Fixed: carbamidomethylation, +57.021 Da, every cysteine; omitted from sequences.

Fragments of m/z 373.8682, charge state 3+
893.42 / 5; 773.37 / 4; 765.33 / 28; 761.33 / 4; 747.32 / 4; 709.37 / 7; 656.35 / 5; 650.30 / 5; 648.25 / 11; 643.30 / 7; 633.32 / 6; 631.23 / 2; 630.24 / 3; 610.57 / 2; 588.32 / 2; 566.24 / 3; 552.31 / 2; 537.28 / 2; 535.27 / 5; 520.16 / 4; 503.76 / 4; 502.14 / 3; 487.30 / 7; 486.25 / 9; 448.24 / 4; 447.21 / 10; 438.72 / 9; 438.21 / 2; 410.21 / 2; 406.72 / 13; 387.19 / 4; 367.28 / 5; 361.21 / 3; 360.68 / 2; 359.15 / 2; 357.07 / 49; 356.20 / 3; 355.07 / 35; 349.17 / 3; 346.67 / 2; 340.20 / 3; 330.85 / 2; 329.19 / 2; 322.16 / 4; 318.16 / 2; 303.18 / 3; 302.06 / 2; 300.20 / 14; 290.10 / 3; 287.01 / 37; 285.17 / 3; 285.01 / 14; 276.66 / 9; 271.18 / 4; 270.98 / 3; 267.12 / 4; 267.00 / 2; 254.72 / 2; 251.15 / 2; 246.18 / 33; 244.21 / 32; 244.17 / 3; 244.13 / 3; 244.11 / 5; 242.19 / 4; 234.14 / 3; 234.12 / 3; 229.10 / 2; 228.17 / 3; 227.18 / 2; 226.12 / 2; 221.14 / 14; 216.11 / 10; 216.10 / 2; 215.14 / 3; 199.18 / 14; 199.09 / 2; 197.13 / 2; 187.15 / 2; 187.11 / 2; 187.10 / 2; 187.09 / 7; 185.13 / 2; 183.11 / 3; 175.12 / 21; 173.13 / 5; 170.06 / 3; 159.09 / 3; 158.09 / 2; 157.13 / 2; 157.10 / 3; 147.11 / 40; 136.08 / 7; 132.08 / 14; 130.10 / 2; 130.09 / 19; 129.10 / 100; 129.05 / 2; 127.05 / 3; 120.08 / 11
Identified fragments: {"147.11": "y1 +K", "246.18": "y2 +V", "361.21": "y3 +D", "448.24": "y4 +S", "535.27": "y5 +S", "650.30": "y6 +D", "765.33": "y7 +D", "893.42": "y8 +K", "447.21": "y8(2+)", "503.76": "y9(2+) +L", "227.18": "b2 +LL", "129.10": "y1-H2O", "130.09": "y1-NH3", "228.17": "y2-H2O", "216.11": "y4-NH3(2+)", "747.32": "y7-H2O", "438.21": "y8-H2O(2+)", "199.18": "a2", "290.10": "int. DSS", "359.15": "int. KDD"}
Interpretation: LLKDDSSDVK [0.99]
Modified residues: none | Monoisotopic mass: 1118.5819 Da | Mass error: +0.8 ppm | Bonds covered: 9 of 9 | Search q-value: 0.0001 | Organism: Entamoeba histolytica | Precursor neutral mass: 1118.583 Da

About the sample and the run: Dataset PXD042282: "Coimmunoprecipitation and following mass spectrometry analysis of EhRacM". Organism(s): Entamoeba histolytica HM-1:IMSS. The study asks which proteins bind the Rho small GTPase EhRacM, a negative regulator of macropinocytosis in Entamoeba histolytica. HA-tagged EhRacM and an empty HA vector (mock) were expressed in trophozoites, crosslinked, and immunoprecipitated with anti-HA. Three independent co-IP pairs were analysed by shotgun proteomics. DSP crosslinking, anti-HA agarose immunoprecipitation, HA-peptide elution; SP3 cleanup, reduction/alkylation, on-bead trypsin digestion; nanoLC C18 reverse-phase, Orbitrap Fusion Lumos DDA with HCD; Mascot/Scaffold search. Conditions of this sample: strain: HM-1:IMSS; material: trophozoites; genotype: empty vector (pEhEx-HA mock); treatment: DSP crosslinking; medium: BIS medium; extract: anti-HA co-immunoprecipitation eluate. Cleavage enzyme: trypsin. Instrument | Orbitrap Fusion Lumos.